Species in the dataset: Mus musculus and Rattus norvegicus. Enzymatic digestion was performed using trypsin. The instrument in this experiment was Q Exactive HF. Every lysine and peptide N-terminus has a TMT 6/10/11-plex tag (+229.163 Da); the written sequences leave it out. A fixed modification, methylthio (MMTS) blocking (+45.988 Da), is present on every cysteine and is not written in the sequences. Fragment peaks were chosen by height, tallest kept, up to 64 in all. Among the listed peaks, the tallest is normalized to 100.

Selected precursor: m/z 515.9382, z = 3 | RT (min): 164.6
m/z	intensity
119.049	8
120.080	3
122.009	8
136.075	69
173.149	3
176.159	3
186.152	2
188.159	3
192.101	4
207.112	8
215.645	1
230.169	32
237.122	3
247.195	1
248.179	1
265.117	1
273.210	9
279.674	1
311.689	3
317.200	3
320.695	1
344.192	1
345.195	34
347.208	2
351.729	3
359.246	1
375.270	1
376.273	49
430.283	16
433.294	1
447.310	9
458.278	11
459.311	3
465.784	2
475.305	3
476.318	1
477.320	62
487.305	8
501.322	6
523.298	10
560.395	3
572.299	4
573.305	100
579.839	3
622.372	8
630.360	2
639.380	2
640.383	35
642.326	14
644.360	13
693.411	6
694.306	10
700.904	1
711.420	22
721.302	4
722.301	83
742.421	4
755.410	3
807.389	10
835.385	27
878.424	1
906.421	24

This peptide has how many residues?
A total of 9 residues.

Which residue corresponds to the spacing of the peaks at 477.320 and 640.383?
The gap equals 163.063 and corresponds to tyrosine (Y), which has a residue mass of 163.063.

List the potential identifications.
#1 DIDCIAYTK 99%

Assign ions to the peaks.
{"imm Y": 136.075, "cleaved tag": 230.169, "internal YT-CO": 237.122, "internal YT": 265.117, "y3-H2O++": 311.689, "a1": 317.200, "y3++": 320.695, "b1": 345.195, "y4-H2O++": 347.208, "y1-NH3": 359.246, "y1": 376.273, "a2": 430.283, "b2": 458.278, "y2-H2O": 459.311, "y2": 477.320, "b3": 573.305, "y3-H2O": 622.372, "y3": 640.383, "y4-H2O": 693.411, "a4": 694.306, "y4": 711.420, "b4": 722.301, "a5": 807.389, "b5": 835.385, "a6": 878.424, "b6": 906.421}

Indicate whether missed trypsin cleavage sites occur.
No missed cleavages.

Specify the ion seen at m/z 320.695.
m/z 320.695 represents y3++, namely the last 3 residues (YTK), charge 2+.

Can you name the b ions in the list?
b1, b2, b3, b4, b5 and b6.